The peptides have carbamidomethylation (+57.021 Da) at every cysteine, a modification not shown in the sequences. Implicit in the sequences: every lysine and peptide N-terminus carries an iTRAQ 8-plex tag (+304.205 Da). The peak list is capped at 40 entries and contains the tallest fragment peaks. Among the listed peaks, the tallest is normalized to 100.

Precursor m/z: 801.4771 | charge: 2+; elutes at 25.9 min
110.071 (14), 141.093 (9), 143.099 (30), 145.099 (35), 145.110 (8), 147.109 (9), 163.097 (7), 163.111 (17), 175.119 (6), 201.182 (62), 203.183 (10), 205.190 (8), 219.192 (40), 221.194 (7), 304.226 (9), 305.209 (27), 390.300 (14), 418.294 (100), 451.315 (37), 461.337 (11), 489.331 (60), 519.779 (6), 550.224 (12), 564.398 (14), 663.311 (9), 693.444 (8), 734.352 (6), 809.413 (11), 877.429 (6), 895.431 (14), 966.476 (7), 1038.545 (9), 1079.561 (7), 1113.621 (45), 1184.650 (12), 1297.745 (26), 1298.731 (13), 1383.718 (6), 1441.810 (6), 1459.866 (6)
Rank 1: LAPGHEEIK
Chance of being right: 0.98
Modifications: only the fixed ones; Elemental formula: C58[13C]14H120N18[15N]2O20; Error: -0.1 ppm; Explained intensity: 50%; Residues the ladder does not order: P3-E6
Annotation: H immonium 110.071 | whole tag 305.209 | a1 390.300 | b1 418.294 | y1 451.315 | a2 461.337 | b2 489.331 | b7++ 519.779 | int(PGHEE) 550.224 | y2 564.398 | y3 693.444 | b7 1038.545 | y7 1113.621 | y8 1184.650

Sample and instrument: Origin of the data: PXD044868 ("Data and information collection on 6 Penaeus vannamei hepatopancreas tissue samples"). Source species: Penaeus vannamei. Recorded for this sample: material: hepatopancreas; treatment: white spot syndrome virus infection; time: 12 h post infection. The enzyme used for digestion was trypsin. Spectra were acquired on Q Exactive HF.